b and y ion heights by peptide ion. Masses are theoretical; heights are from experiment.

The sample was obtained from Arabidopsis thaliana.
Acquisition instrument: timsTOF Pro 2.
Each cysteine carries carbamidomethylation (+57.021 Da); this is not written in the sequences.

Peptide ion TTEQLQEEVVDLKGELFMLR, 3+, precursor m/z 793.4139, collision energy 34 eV
497.281 <19> <y8++>
553.823 <71> <y9++>
573.288 <75> <b5>
611.337 <46> <y10++>
660.871 <75> <y11++>
679.396 <53> <y5>
710.405 <61> <y12++>
774.926 <84> <y13++>
865.460 <52> <y7>
903.477 <54> <y15++>
960.019 <100> <y16++>
1024.048 <88> <y17++>
1088.570 <99> <y18++>
1106.639 <63> <y9>
1272.595 <56> <b11>

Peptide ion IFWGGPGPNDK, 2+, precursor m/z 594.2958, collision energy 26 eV
261.160 <82> <b2>
262.140 <100> <y2>
447.239 <84> <b3>
473.235 <82> <y4>
504.261 <47> <b4>
561.282 <63> <b5>
627.310 <40> <y6>
684.331 <44> <y7>
741.353 <60> <y8>
927.432 <55> <y9>
1074.500 <37> <y10>

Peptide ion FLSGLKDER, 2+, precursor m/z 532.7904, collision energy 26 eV
304.162 <78> <y2>
547.283 <100> <y4>
660.367 <91> <y5>
717.389 <53> <y6>
804.421 <64> <y7>
917.505 <79> <y8>

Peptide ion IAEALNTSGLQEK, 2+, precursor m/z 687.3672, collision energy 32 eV
314.171 <33> <b3>
385.208 <30> <b4>
498.292 <76> <b5>
517.298 <48> <y4>
574.320 <35> <y5>
612.335 <56> <b6>
661.352 <55> <y6>
762.399 <100> <y7>
876.442 <55> <y8>
989.526 <23> <y9>
1060.563 <34> <y10>
1189.606 <17> <y11>

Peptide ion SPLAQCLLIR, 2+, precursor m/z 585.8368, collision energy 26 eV
369.213 <76> <b4>
514.371 <69> <y4>
674.402 <100> <y5>
802.460 <74> <y6>
873.497 <51> <y7>
883.471 <94> <b8>
986.582 <87> <y8>
1083.634 <80> <y9>

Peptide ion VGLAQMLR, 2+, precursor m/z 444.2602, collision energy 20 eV
341.218 <90> <b4>
419.243 <83> <y3>
547.302 <18> <y4>
618.339 <100> <y5>
731.423 <49> <y6>
788.445 <58> <y7>

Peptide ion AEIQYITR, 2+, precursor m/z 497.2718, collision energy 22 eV
276.167 <100> <y2>
314.171 <64> <b3>
552.314 <97> <y4>
680.373 <94> <y5>
793.457 <49> <y6>
922.499 <78> <y7>

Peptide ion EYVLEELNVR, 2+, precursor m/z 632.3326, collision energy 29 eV
293.113 <81> <b2>
388.230 <85> <y3>
392.182 <8> <b3>
501.314 <71> <y4>
505.266 <60> <b4>
630.357 <70> <y5>
634.308 <63> <b5>
759.400 <51> <y6>
872.484 <100> <y7>
971.552 <23> <y8>

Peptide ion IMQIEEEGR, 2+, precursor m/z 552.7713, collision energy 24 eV
373.190 <68> <b3>
490.226 <57> <y4>
619.268 <100> <y5>
732.352 <58> <y6>
860.411 <59> <y7>

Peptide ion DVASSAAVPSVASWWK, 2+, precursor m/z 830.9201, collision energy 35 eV
286.140 <100> <b3>
373.172 <45> <b4>
531.241 <61> <b6>
602.278 <36> <b7>
606.303 <53> <y4>
677.341 <53> <y5>
701.346 <51> <b8>
776.409 <45> <y6>
798.399 <42> <b9>
863.441 <56> <y7>
960.494 <89> <y8>
984.500 <27> <b11>
1059.562 <58> <y9>
1130.599 <55> <y10>
1201.636 <41> <y11>
1375.700 <42> <y13>

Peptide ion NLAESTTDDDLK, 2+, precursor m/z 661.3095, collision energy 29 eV
228.134 <83> <b2>
299.171 <55> <b3>
428.214 <81> <b4>
490.251 <100> <y4>
605.278 <59> <y5>
706.325 <62> <y6>
807.373 <75> <y7>
894.405 <78> <y8>
1023.448 <58> <y9>
1062.422 <67> <b10>
1094.485 <37> <y10>

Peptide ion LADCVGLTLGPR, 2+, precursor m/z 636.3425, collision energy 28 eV
272.172 <52> <y2>
300.155 <28> <b3>
329.193 <89> <y3>
442.277 <52> <y4>
460.186 <69> <b4>
543.325 <100> <y5>
559.254 <82> <b5>
713.430 <58> <y7>
812.499 <43> <y8>
972.530 <26> <y9>
1087.556 <36> <y10>
1158.594 <19> <y11>

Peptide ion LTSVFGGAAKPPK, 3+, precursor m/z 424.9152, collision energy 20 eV
469.313 <16> <y4>
529.803 <100> <y11++>
580.327 <45> <y12++>
668.409 <31> <y7>
725.430 <33> <y8>
872.499 <36> <y9>

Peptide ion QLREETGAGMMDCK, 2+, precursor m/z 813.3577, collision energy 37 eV
553.211 <66> <y4>
684.251 <58> <y5>
757.384 <46> <b6>
812.310 <35> <y7>
814.405 <100> <b7>
869.331 <36> <y8>
885.442 <63> <b8>
942.464 <40> <b9>
1073.504 <59> <b10>
1204.545 <55> <b11>
1319.572 <49> <b12>